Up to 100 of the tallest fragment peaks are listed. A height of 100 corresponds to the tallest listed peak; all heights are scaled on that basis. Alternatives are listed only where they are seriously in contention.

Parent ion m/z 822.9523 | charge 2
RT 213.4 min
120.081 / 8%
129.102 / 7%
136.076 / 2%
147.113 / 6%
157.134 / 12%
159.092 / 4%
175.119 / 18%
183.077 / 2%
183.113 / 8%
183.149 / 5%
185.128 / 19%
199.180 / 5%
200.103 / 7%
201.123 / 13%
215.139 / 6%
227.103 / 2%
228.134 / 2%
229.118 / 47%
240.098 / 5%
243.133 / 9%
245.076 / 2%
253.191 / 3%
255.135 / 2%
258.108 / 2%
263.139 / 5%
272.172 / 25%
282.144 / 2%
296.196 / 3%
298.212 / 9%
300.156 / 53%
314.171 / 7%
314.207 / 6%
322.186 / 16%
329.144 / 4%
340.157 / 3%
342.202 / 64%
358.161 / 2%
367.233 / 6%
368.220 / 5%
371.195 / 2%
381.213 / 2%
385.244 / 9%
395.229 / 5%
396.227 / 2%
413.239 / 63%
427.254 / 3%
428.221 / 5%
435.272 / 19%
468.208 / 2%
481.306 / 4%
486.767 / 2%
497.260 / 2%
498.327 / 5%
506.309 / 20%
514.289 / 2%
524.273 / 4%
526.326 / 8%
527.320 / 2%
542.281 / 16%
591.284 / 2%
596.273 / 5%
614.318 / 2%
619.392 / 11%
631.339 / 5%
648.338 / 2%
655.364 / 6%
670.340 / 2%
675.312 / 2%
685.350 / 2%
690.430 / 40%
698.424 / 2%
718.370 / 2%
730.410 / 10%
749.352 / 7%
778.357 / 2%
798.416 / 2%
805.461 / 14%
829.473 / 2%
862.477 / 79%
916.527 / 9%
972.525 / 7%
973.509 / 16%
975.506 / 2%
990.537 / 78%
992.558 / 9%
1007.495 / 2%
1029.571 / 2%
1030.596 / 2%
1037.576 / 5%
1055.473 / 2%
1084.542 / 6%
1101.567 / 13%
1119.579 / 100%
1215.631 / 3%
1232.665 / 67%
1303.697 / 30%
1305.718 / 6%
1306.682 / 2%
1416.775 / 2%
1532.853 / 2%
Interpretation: IDLALEQGDALALFR [near certain, 99%]
Mods: none
Precursor mass error: +1.1 ppm
Share of listed intensity explained: 78%
Bond coverage: 13 of 14
From protein: Ras GTPase-activating-like protein IQGAP1 (IQGAP1, P46940)
Protein positions: 312-326
Organism: Homo sapiens
Neutral mass: 1643.890 Da
Residues the ladder does not order: I1-D2
Explained peaks: 175.12 -> y1, 322.19 -> y2, 435.27 -> y3, 506.31 -> y4, 619.39 -> y5, 690.43 -> y6, 805.46 -> y7, 862.48 -> y8, 990.54 -> y9, 1119.58 -> y10, 1232.67 -> y11, 1303.70 -> y12, 1416.78 -> y13, 229.12 -> b2, 342.20 -> b3, 413.24 -> b4, 526.33 -> b5, 655.36 -> b6, 972.53 -> y9-H2O, 973.51 -> y9-NH3, 486.77 -> y9-H2O^2, 1101.57 -> y10-H2O, 1215.63 -> y11-NH3, 395.23 -> b4-H2O, 1306.68 -> b13-NH3, 201.12 -> a2, 314.21 -> a3, 385.24 -> a4, 498.33 -> a5, 157.13 -> internal-LA-CO, 185.13 -> internal-LA, 215.14 -> internal-LE-CO, 240.10 -> internal-EQ-H2O, 243.13 -> internal-LE, 258.11 -> internal-EQ, 298.21 -> internal-LAL, 300.16 -> internal-DLA, 314.17 -> internal-ALE, 371.20 -> internal-LEQ, 427.25 -> internal-LALE, 120.08 -> imm(F)

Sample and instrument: Sample from Homo sapiens. Recorded for this sample: material: peripheral blood mononuclear cell nuclear extract; treatment: none (nuclear proteome); extract: nuclear extract, FASP digest; method: label-free, SAX fractionation; fraction: SAX pH 3. Dissociation method: HCD.